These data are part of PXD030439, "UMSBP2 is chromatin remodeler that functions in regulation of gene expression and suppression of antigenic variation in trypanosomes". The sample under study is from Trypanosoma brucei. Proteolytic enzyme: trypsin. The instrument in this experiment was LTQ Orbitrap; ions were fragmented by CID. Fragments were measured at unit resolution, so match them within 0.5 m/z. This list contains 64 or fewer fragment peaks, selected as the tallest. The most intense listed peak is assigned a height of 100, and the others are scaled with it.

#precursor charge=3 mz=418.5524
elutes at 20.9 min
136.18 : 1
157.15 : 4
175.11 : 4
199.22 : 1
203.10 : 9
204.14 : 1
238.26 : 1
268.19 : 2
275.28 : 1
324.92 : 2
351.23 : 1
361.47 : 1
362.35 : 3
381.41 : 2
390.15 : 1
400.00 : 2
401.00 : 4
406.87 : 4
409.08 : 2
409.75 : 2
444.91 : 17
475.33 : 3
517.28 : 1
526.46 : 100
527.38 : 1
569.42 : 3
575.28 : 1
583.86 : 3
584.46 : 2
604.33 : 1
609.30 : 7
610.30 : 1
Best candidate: SDYGKVELSAGK 99%
Modifications: none
Formula: C54H88N14O20
Calculated mass: 1252.6299 Da
Mass error: +4.3 ppm
Bond coverage: 5 of 11
Residues whose order the peaks leave open: G4-E7, S9-K12
What each peak is:
175.11	a2
203.10	b2
362.35	y4
444.91	y9²⁺
475.33	y5
526.46	y10²⁺
583.86	y11²⁺